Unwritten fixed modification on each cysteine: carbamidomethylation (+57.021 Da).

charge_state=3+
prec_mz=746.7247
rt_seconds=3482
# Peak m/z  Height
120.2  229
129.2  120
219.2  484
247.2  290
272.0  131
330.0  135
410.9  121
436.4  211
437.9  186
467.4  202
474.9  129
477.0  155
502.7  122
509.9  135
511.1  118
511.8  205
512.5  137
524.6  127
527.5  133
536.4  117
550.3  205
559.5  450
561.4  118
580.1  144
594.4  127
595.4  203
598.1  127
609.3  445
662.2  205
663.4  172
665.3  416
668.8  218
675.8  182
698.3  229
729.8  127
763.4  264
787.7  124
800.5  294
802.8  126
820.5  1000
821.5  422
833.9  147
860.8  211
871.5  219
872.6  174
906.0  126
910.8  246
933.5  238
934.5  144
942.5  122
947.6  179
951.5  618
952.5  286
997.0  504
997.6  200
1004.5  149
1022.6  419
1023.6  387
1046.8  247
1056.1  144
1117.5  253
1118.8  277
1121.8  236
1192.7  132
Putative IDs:
* FVTATKVDALAVAMGTSHGAYK | 0.99
PTMs: none | Theoretical neutral mass: 2237.1514 Da | Intensity explained: 48% | Bonds covered: 10 of 21 | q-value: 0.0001 | Taxon: Methylorubrum extorquens | Observed mass: 2237.152 Da
Peak identities: 820.5 y8 | 951.5 y9 | 997.0 y20²⁺ | 219.2 a2 | 559.5 b11²⁺ | 609.3 b12²⁺ | 821.5 y8+i | 1022.6 y10 | 247.2 b2 | 952.5 y9+i | 763.4 y7 | 1046.8 b21²⁺ | 910.8 y18²⁺ | 933.5 b9 | 120.2 F immonium | 511.8 y10²⁺ | 467.4 b9²⁺ | 1004.5 y10-H2O | 1192.7 y12 | 410.9 y8²⁺ | 561.4 y11²⁺

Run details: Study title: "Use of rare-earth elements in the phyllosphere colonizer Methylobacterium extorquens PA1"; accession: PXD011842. Sampled organism(s): Methylorubrum extorquens PA1. Protease: trypsin. Run on Orbitrap Fusion, fragmented with HCD. Fragment m/z values are accurate only to about 0.5.